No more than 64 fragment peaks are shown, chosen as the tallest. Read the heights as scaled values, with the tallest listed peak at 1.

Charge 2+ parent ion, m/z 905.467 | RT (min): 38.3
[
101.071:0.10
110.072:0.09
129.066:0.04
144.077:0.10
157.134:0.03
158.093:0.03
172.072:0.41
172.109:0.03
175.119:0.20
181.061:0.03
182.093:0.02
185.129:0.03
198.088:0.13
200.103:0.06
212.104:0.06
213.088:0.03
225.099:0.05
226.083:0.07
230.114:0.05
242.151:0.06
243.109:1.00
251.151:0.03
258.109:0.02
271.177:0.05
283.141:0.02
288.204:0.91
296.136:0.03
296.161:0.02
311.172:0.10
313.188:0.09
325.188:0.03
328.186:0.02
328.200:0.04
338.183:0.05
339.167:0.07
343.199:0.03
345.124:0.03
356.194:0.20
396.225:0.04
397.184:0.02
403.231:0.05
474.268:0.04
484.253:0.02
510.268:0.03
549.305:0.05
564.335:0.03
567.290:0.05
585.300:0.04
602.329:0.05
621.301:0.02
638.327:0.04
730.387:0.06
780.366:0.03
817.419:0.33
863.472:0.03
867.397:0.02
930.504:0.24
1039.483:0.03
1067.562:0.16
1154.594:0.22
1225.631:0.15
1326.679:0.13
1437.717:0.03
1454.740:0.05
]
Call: [Carbamyl]-QALQTASHLSQQADLR (prob. 0.99)
Modifications: carbamylation on the N-terminus
Chemical formula: C74H124N26O27
Backbone bonds with an ion: 15 of 15
Protein match: Dolichyl-diphosphooligosaccharide--protein glycosyltransferase subunit 2 (RPN2, P04844)
Species: Homo sapiens
Order not fixed by the main ion series: none
Ions assigned:
m/z 243.109: b2+
m/z 288.204: y2+
m/z 172.072: b1+
m/z 817.419: y7+
m/z 930.504: y8+
m/z 1154.594: y10+
m/z 356.194: b3+
m/z 175.119: y1+
m/z 1067.562: y9+
m/z 1225.631: y11+
m/z 1326.679: y12+
m/z 144.077: a1+
m/z 101.071: Imm-Q
m/z 110.072: Imm-H
m/z 313.188: int(ALQ)
m/z 339.167: b3-NH3+
m/z 226.083: b2-NH3+
m/z 200.103: int(QA)
m/z 730.387: y6+
m/z 242.151: int(LQ)
m/z 212.104: int(QT-H2O)
m/z 602.329: y5+
m/z 567.290: b5-H2O+
m/z 403.231: y3+
m/z 225.099: b2-H2O+
m/z 230.114: int(QT)
m/z 1454.740: y13+
m/z 271.177: y2-NH3+
m/z 338.183: b3-H2O+
m/z 474.268: y4+
m/z 638.327: b6-H2O+
m/z 328.200: a3+
m/z 585.300: b5+
m/z 172.109: int(QA-CO)
m/z 251.151: int(HL)
m/z 157.134: int(AL-CO)
m/z 325.188: int(LQT-H2O)
m/z 1437.717: y13-NH3+
m/z 158.093: y1-NH3+
m/z 185.129: int(AL)
m/z 343.199: int(LQT)
m/z 296.136: int(ASH)
m/z 484.253: b4+
m/z 397.184: int(TASH)

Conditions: The sample was taken from Homo sapiens. Recorded for this sample: clinical group: histologically normal; time: adult; material: monocytes; extract: basic reversed-phase peptide fractionation; method: basic reversed-phase fractionation, LTQ Orbitrap Velos; fraction: 03. Peptide fragmentation: HCD.